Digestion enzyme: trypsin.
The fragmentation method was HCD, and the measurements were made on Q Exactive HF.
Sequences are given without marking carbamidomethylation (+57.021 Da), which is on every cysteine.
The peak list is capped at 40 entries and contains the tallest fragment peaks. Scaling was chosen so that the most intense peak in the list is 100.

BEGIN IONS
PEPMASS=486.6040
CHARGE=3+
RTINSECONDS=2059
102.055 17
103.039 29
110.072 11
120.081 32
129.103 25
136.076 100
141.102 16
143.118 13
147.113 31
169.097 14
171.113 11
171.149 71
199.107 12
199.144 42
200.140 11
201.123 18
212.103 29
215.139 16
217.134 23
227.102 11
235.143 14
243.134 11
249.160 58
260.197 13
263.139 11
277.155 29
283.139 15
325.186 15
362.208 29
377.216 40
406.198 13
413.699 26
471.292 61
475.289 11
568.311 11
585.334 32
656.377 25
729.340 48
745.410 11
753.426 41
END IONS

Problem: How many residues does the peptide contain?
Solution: Residues: 13.

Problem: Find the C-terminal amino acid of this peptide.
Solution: Lysine (K)

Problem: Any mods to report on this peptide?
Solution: No modifications to list.

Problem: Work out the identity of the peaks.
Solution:
* 147.11 = y1 +K
* 260.20 = y2 +L
* 471.29 = y4 +PN
* 585.33 = y5 +N
* 656.38 = y6 +A
* 753.43 = y7 +P
* 377.22 = y7²⁺
* 199.14 = b2 +VV
* 362.21 = b3 +Y
* 475.29 = b4 +L
* 129.10 = y1-H2O
* 568.31 = y5-NH3
* 171.15 = a2
* 141.10 = int. PA-CO
* 169.10 = int. PA
* 171.11 = int. TP-CO
* 199.11 = int. TP
* 212.10 = int. NP
* 215.14 = int. LE-CO
* 235.14 = int. VY-CO
* 243.13 = int. LE
* 249.16 = int. YL-CO
* 263.14 = int. VY
* 277.16 = int. YL
* 283.14 = int. PAN
* 325.19 = int. PNL
* 406.20 = int. YLE
* 102.06 = imm(E)
* 136.08 = imm(Y)

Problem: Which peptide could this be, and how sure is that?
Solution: VVYLETPANPNLK (0.99)

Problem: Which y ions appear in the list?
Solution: y1, y2, y4, y5, y6 and y7.

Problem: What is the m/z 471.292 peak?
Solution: Peak at m/z 471.292, assigned y4: the last 4 residues (PNLK), charge 1+.

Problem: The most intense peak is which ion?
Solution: Peak at m/z 136.076, assigned imm(Y): the immonium ion of tyrosine.